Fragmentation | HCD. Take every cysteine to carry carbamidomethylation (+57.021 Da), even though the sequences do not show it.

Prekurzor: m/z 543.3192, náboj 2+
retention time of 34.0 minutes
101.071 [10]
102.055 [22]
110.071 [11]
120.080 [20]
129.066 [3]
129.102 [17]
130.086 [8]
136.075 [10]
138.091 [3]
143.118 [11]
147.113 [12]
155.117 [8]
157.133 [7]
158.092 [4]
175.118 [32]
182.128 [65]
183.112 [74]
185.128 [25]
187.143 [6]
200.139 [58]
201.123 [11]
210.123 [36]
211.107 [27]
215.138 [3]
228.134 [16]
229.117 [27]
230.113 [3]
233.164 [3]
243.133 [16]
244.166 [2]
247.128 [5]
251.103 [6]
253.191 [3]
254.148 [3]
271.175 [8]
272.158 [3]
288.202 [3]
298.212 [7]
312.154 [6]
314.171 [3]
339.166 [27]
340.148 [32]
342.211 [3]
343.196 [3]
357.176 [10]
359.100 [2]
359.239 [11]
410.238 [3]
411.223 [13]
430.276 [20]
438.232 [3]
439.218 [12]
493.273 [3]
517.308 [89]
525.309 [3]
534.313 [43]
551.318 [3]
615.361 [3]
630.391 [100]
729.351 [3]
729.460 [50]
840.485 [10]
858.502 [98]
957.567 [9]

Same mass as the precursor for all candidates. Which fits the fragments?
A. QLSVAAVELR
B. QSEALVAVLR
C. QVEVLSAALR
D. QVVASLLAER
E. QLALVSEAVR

Answer: C (QVEVLSAALR). Matched b and y ions stand at 3 for A, 3 for B, 11 for C, 4 for D and 2 for E.

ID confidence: 99%
Fragment ions:
175.118,y1
288.202,y2
359.239,y3
430.276,y4
517.308,y5
630.391,y6
729.460,y7
858.502,y8
957.567,y9
228.134,b2
357.176,b3
158.092,y1-NH3
271.175,y2-NH3
342.211,y3-NH3
840.485,y8-H2O
210.123,b2-H2O
211.107,b2-NH3
339.166,b3-H2O
340.148,b3-NH3
438.232,b4-H2O
439.218,b4-NH3
551.318,b5-H2O
101.071,a1
200.139,a2
534.313,prec-H2O++
157.133,internal AL-CO
183.112,internal LS-H2O
185.128,internal AL
201.123,internal LS
229.117,internal VE
230.113,internal SAA
254.148,internal LSA-H2O
272.158,internal LSA
343.196,internal LSAA
102.055,Imm-E